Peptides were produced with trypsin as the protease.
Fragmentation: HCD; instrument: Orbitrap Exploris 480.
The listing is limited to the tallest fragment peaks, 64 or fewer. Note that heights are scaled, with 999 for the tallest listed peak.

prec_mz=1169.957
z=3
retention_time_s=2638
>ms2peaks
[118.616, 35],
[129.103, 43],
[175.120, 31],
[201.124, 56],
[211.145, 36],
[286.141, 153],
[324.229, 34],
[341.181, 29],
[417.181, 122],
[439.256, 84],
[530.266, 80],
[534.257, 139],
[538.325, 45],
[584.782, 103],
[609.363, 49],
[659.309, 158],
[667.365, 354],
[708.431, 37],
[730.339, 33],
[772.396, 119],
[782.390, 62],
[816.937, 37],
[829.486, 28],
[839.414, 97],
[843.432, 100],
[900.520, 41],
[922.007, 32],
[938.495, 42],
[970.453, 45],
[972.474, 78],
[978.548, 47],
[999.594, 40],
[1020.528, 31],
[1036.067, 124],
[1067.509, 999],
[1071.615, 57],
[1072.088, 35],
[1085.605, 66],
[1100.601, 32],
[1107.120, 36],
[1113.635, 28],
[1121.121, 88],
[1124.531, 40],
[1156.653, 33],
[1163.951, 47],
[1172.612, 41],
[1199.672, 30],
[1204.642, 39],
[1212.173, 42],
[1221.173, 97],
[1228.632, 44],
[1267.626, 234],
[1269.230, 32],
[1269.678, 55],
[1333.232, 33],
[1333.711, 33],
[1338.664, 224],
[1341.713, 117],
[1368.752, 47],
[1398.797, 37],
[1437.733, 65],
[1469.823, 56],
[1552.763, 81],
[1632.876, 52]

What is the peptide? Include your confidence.
DIGMLELAEKAGIKYPLIDVAVTPMGN(deam)GAGHAVR (prob. 98%)

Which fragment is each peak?
175.120 = y1; 201.124 = a2; 211.145 = internal PL; 286.141 = b3; 324.229 = internal PLI; 417.181 = b4; 439.256 = internal PLID; 530.266 = b5; 534.257 = y11++; 538.325 = internal PLIDV; 584.782 = y12++; 609.363 = internal PLIDVA; 659.309 = b6; 667.365 = y7; 772.396 = b7; 782.390 = y8; 816.937 = b15++; 839.414 = y9; 843.432 = b8; 922.007 = b17++; 938.495 = y19++; 970.453 = y10; 972.474 = b9; 978.548 = b18++; 1036.067 = b19++; 1067.509 = y11; 1085.605 = b20++; 1121.121 = b21++; 1163.951 = prec-H2O+++; 1204.642 = y24++; 1212.173 = b23-H2O++; 1221.173 = b23++; 1228.632 = b12; 1267.626 = y13; 1338.664 = y14; 1341.713 = b13; 1437.733 = y15; 1469.823 = b14; 1552.763 = y16; 1632.876 = b15

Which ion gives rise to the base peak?
The annotation at m/z 1067.509 is y11, which stands for the last 11 residues (PMGNGAGHAVR), charge 1+.